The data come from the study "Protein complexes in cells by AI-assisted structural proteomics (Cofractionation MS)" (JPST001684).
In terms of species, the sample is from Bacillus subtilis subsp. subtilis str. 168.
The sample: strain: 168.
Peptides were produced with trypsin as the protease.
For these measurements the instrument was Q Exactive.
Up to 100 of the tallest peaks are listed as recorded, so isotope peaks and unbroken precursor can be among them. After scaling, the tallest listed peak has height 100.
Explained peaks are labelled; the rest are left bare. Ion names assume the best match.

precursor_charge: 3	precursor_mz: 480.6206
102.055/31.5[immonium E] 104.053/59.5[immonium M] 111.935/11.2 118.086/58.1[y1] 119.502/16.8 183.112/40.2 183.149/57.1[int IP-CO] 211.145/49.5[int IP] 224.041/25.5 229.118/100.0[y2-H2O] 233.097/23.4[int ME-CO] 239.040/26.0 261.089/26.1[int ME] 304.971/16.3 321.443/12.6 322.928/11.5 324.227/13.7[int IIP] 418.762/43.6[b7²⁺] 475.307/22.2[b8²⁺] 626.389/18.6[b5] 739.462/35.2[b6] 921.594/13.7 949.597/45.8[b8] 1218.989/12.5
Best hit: RKPMIIPIIMEV
Confidence: fairly confident, 90%
Competing matches: nothing close
Mods: none
Calculated mass: 1438.8404 Da
Error: -0.3 ppm
Cleavages seen: 5 of 11
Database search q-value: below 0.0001
Protein match: Ribonuclease J2 (rnjB, O31760)
Location: 544-555
Observed mass: 1438.840 Da
Residues the ladder does not order: R1-I5, I9-E11